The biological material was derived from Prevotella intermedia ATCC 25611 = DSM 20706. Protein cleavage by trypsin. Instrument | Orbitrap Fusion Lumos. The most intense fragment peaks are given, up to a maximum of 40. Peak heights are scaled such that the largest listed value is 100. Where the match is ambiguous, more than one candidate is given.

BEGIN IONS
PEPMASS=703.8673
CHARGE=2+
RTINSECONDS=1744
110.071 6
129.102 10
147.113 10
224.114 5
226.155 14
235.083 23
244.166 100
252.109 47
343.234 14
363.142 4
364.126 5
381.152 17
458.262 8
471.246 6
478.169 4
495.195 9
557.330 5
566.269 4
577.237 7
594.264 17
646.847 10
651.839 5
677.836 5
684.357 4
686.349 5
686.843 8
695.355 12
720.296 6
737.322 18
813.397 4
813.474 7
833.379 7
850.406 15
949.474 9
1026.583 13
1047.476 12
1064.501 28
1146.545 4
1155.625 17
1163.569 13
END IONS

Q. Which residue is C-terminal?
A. K (lysine).

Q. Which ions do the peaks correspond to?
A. y1 (147.113), y2 (244.166), y3 (343.234), y4 (458.262), y5 (557.330), y7 (813.474), y9 (1026.583), y10 (1155.625), y11²⁺ (646.847), b2 (252.109), b3 (381.152), b4 (495.195), b5 (594.264), b6 (737.322), b7 (850.406), b8 (949.474), b9 (1064.501), b10 (1163.569), y1-H2O (129.102), y2-H2O (226.155), b2-NH3 (235.083), b3-H2O (363.142), b3-NH3 (364.126), b4-NH3 (478.169), b5-NH3 (577.237), b6-NH3 (720.296), b7-NH3 (833.379), b9-NH3 (1047.476), b10-NH3 (1146.545), a2 (224.114), a5 (566.269), parent-NH3²⁺ (695.355), internal-E(me)LVD (471.246), Imm-H (110.071)

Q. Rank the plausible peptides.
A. NHENVE(me)LVDVPK
Reliability: strong, 90%

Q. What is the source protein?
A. DUF4252 domain-containing protein (CTM62_06090, A0A0S3UKS8), residues 31 to 42 (not unique: other genes encoding it, 8).

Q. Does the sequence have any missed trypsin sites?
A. Missed cleavages: none.

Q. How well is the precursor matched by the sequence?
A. -0.1 ppm, based on a calculated m/z of 703.8673.